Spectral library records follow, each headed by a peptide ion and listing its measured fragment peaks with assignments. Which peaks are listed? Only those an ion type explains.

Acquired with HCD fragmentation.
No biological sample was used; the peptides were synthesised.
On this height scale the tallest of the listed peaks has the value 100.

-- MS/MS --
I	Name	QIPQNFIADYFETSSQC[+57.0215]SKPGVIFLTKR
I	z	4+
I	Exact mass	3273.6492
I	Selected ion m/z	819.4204
mz 120.081 abund 83 [F immonium]
mz 136.076 abund 84 [Y immonium]
mz 175.119 abund 27 [y1]
mz 198.123 abund 10 [internal-PQ-CO]
mz 214.155 abund 95 [a2]
mz 224.139 abund 8 [b2-H2O]
mz 226.118 abund 38 [internal-PQ]
mz 242.150 abund 30 [b2]
mz 277.118 abund 18 [internal-FE]
mz 340.161 abund 37 [internal-PQN]
mz 404.263 abund 10 [y3]
mz 487.230 abund 36 [internal-PQNF]
mz 515.824 abund 11 [y9++]
mz 517.349 abund 12 [y4]
mz 581.305 abund 13 [b5]
mz 600.313 abund 24 [internal-PQNFI]
mz 664.414 abund 27 [y5]
mz 703.405 abund 21 [y12++]
mz 710.358 abund 9 [b6-H2O]
mz 711.347 abund 19 [b6-NH3]
mz 728.375 abund 26 [b6]
mz 758.924 abund 12 [y13-NH3++]
mz 767.434 abund 11 [y13++]
mz 777.506 abund 16 [y6]
mz 810.951 abund 42 [y14++]
mz 841.462 abund 8 [b7]
mz 854.467 abund 53 [y15++]
mz 896.480 abund 10 [y16-NH3++]
mz 904.988 abund 70 [y16++]
mz 960.514 abund 17 [y17-H2O++]
mz 961.000 abund 18 [y17-NH3++]
mz 969.513 abund 60 [y17++]
mz 1009.513 abund 14 [b9-H2O]
mz 1011.845 abund 13 [y26+++]
mz 1027.518 abund 19 [b9]
mz 1030.644 abund 100 [y9]
mz 1043.046 abund 39 [y18++]
mz 1124.578 abund 14 [y19++]
mz 1173.571 abund 11 [b10-NH3]
mz 1182.084 abund 14 [y20++]
mz 1190.582 abund 9 [b10]
mz 1217.615 abund 29 [y21++]
mz 1245.757 abund 9 [y11]
mz 1404.711 abund 8 [y24++]
Reliability: 99%

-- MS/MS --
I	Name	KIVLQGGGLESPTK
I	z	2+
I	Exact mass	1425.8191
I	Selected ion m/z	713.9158
mz 129.102 abund 79 [y1-H2O]
mz 147.113 abund 10 [y1]
mz 185.164 abund 6 [internal-IV-CO]
mz 213.159 abund 7 [internal-IV]
mz 214.191 abund 4 [a2]
mz 224.175 abund 5 [b2-H2O]
mz 242.149 abund 5 [internal-LQ]
mz 242.186 abund 21 [b2]
mz 248.160 abund 4 [y2]
mz 313.259 abund 5 [a3]
mz 323.244 abund 8 [b3-H2O]
mz 324.227 abund 5 [b3-NH3]
mz 341.217 abund 6 [internal-VLQ]
mz 341.254 abund 31 [b3]
mz 345.213 abund 34 [y3]
mz 426.344 abund 13 [a4]
mz 432.245 abund 45 [y4]
mz 454.338 abund 29 [b4]
mz 554.402 abund 7 [a5]
mz 561.287 abund 8 [y5]
mz 565.370 abund 7 [b5-NH3]
mz 582.396 abund 27 [b5]
mz 593.327 abund 4 [y12++]
mz 639.419 abund 4 [b6]
mz 649.869 abund 6 [y13++]
mz 674.375 abund 4 [y6]
mz 704.914 abund 34 [parent-H2O++]
mz 705.408 abund 55 [parent-NH3++]
mz 731.393 abund 7 [y7]
mz 788.415 abund 17 [y8]
mz 845.435 abund 100 [y9]
mz 866.547 abund 8 [b9]
mz 955.486 abund 4 [y10-H2O]
mz 956.472 abund 22 [y10-NH3]
mz 973.494 abund 57 [y10]
mz 995.589 abund 25 [b10]
mz 1064.608 abund 4 [b11-H2O]
mz 1082.619 abund 24 [b11]
mz 1086.581 abund 70 [y11]
mz 1185.646 abund 82 [y12]
mz 1280.714 abund 5 [b13]
mz 1298.729 abund 24 [y13]
Reliability: 99%

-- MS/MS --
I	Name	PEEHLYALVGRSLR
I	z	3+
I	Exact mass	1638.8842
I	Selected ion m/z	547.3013
mz 110.071 abund 3 [H immonium]
mz 136.076 abund 5 [Y immonium]
mz 175.119 abund 5 [y1]
mz 199.108 abund 15 [a2]
mz 201.123 abund 6 [internal-SL]
mz 227.103 abund 27 [b2]
mz 356.145 abund 14 [b3]
mz 428.924 abund 5 [y11+++]
mz 436.277 abund 3 [y8++]
mz 436.779 abund 3 [y8++ isotope]
mz 471.937 abund 15 [y12+++]
mz 475.193 abund 4 [b4-H2O]
mz 493.206 abund 6 [b4]
mz 514.953 abund 10 [y13+++]
mz 517.809 abund 28 [y9++]
mz 541.301 abund 23 [parent-H2O+++]
mz 541.634 abund 25 [parent-H2O+++ isotope]
mz 571.329 abund 4 [y5-NH3]
mz 574.351 abund 33 [y10++]
mz 606.289 abund 6 [b5]
mz 642.880 abund 55 [y11++]
mz 698.398 abund 5 [y12-H2O++]
mz 707.402 abund 100 [y12++]
mz 733.397 abund 3 [b13++]
mz 762.918 abund 3 [y13-H2O++]
mz 763.420 abund 3 [y13-H2O++ isotope]
mz 771.925 abund 50 [y13++]
Reliability: 99%